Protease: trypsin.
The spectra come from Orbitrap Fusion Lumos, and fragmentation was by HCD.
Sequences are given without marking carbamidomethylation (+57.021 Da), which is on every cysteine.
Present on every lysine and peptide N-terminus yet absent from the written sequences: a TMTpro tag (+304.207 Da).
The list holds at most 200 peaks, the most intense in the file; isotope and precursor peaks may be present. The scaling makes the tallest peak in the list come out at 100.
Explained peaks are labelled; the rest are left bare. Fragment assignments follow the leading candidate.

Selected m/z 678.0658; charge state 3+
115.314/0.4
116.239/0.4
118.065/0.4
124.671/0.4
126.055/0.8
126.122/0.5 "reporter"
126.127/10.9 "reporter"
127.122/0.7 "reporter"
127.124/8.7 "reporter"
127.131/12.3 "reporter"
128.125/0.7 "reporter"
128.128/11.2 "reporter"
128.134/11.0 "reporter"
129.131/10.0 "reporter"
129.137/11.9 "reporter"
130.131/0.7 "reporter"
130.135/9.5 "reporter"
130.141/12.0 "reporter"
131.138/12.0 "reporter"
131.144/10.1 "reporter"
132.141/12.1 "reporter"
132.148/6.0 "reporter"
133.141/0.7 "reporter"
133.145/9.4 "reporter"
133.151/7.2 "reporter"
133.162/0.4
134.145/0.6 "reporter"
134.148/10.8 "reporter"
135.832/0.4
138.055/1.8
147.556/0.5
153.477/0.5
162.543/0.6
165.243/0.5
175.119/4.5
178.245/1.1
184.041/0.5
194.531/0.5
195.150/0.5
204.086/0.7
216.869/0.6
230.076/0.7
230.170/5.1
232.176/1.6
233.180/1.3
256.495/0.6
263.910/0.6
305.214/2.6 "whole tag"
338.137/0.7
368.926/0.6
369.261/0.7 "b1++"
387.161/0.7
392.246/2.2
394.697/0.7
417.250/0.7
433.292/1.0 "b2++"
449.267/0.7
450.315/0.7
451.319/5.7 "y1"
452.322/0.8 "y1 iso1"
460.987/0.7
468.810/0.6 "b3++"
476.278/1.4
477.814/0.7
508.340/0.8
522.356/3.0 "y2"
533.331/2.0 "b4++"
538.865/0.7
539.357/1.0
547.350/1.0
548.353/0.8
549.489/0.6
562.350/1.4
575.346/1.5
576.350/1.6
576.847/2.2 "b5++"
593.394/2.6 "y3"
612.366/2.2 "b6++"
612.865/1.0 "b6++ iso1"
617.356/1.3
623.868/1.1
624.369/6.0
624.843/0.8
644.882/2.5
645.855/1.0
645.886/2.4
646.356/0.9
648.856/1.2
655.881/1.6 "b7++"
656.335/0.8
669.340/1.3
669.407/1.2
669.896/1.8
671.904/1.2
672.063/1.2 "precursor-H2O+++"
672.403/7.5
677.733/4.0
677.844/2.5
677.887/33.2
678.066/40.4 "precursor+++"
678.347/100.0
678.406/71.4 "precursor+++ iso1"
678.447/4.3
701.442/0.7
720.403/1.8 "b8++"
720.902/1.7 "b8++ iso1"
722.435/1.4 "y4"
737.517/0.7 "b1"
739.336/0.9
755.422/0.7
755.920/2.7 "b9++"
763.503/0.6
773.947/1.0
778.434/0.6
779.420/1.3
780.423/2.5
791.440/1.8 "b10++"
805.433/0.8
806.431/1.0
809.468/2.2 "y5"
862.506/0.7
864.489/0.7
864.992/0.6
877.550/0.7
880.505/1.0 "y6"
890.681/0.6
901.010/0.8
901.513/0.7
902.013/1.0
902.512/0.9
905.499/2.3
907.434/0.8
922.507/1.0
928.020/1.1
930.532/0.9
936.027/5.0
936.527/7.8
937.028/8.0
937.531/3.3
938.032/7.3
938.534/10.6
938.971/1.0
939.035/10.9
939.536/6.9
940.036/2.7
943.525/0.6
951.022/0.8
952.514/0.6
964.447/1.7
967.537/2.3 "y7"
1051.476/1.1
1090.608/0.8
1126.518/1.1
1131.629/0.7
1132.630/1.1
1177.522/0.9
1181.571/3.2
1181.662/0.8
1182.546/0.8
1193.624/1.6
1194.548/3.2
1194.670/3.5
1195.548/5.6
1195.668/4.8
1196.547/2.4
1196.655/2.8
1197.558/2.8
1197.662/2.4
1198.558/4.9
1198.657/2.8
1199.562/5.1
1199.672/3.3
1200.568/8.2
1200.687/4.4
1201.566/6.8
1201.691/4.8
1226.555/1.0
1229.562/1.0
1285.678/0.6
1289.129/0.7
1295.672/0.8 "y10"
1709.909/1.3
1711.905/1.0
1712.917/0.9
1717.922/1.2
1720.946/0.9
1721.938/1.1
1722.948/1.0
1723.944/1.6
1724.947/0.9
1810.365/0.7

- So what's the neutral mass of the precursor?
  Using (m/z − 1.00728) × 3, the mass is 2031.176 Da.

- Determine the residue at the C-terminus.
  K, lysine.

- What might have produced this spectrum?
  1. KQAESASEAAK: 99%